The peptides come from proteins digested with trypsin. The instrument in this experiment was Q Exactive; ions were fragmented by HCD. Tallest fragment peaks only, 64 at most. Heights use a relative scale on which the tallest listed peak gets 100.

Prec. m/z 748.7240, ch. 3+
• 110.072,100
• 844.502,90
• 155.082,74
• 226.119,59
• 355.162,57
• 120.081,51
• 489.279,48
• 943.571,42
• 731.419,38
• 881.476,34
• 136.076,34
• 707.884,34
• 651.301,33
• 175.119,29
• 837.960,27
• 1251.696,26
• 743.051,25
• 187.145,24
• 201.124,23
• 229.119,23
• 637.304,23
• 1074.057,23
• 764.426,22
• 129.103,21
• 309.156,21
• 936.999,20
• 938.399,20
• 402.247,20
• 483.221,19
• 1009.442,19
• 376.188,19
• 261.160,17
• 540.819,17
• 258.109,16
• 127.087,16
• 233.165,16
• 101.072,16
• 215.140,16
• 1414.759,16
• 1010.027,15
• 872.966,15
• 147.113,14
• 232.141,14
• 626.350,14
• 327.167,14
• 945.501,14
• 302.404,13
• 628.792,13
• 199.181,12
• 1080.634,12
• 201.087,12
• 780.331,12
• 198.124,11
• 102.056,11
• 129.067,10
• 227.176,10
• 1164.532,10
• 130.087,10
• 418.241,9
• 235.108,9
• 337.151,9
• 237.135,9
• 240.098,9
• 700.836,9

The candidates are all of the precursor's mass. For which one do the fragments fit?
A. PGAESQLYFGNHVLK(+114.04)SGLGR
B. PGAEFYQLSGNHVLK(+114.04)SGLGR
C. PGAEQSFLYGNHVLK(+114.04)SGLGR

The answer is C.

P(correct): 99%
What each peak is:
mz,ion
175.119,y1
232.141,y2
402.247,y4
489.279,y5
731.419,y6
844.502,y7
943.571,y8
1080.634,y9
540.819,y9++
1251.696,y11
626.350,y11++
1414.759,y12
707.884,y12++
764.426,y13++
837.960,y14++
881.476,y15++
945.501,y16++
1010.027,y17++
1074.057,y19++
155.082,b2
226.119,b3
355.162,b4
483.221,b5
1164.532,b11
651.301,b12++
700.836,b13++
872.966,y15-NH3++
936.999,y16-NH3++
337.151,b4-H2O
127.087,a2
198.124,a3
327.167,a4
743.051,prec-NH3+++
129.067,internal GA
201.087,internal AE
233.165,internal FL-CO
235.108,internal SF
237.135,internal HV
240.098,internal EQ-H2O
258.109,internal EQ
261.160,internal FL
101.072,imm. Q
102.056,imm. E
110.072,imm. H
120.081,imm. F
136.076,imm. Y